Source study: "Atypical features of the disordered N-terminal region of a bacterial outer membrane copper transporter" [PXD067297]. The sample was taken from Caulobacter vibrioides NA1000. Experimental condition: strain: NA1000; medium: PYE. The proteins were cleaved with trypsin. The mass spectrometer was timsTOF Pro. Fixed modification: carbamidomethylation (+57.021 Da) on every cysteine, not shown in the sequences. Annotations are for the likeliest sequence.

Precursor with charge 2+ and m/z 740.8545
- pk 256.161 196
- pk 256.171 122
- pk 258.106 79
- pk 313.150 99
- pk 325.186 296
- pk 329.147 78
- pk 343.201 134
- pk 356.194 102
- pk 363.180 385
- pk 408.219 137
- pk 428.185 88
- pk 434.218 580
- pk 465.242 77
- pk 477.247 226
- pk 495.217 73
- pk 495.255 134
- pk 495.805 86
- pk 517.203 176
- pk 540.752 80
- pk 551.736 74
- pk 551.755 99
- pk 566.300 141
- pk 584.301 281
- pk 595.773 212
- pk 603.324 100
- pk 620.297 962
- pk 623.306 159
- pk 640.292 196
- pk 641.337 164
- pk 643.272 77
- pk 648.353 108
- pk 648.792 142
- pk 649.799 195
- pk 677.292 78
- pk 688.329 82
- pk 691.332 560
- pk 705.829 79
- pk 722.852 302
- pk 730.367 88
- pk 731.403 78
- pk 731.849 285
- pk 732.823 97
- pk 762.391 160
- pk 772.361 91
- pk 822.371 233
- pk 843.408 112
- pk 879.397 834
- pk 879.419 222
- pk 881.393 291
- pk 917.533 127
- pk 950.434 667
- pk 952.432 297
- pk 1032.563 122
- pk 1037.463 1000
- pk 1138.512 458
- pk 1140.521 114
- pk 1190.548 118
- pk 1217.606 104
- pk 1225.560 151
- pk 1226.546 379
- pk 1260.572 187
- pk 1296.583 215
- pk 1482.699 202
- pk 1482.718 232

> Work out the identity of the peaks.
363.180	y3
434.218	y4
620.297	y5
691.332	y6
822.371	y7
879.397	y8
950.434	y9
1037.463	y10
1138.512	y11
1296.583	y13
648.792	y13++
343.201	b4
325.186	b4-H2O
584.301	b7-H2O
772.361	b9-H2O
843.408	b10-H2O
731.849	precursor-H2O++

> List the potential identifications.
ALASTSAGMAWAMGR
ID confidence: 0.99